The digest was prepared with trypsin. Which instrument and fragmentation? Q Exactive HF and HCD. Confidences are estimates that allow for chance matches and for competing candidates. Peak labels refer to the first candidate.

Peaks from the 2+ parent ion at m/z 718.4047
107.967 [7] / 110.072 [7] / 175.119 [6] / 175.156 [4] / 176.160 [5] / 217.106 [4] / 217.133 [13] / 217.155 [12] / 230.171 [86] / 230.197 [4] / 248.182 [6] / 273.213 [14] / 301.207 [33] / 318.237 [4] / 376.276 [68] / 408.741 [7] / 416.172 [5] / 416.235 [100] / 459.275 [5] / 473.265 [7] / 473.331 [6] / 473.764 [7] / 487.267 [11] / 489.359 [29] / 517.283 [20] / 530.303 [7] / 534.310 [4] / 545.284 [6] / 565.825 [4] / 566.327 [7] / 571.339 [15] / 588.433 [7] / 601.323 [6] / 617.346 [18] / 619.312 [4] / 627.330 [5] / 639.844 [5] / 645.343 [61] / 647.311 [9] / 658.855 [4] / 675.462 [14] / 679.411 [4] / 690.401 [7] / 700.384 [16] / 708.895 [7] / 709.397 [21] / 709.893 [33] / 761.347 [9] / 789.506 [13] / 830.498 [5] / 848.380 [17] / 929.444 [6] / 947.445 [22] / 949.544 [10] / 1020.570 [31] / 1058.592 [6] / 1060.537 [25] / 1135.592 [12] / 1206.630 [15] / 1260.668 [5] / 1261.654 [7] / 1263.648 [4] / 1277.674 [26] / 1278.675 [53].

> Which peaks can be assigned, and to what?
376.28: y1 +K[TMT6plex]
489.36: y2 +I
588.43: y3 +V
675.46: y4 +S
789.51: y5 +N
949.54: y6 +C[Carbamidomethyl]
1020.57: y7 +A
1135.59: y8 +N[Deamidated]
301.21: b1 +[TMT6plex]-A
416.24: b2 +N[Deamidated]
487.27: b3 +A
647.31: b4 +C[Carbamidomethyl]
761.35: b5 +N
848.38: b6 +S
947.45: b7 +V
1060.54: b8 +I
929.44: b7-H2O
273.21: a1
459.28: a3
619.31: a4
709.40: parent-H2O²⁺
709.89: parent-NH3²⁺
230.17: cleaved tag

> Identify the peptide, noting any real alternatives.
[TMT6plex]-AN[Deamidated]AC[Carbamidomethyl]NSVIK[TMT6plex] (prob. 99%)

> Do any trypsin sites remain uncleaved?
No.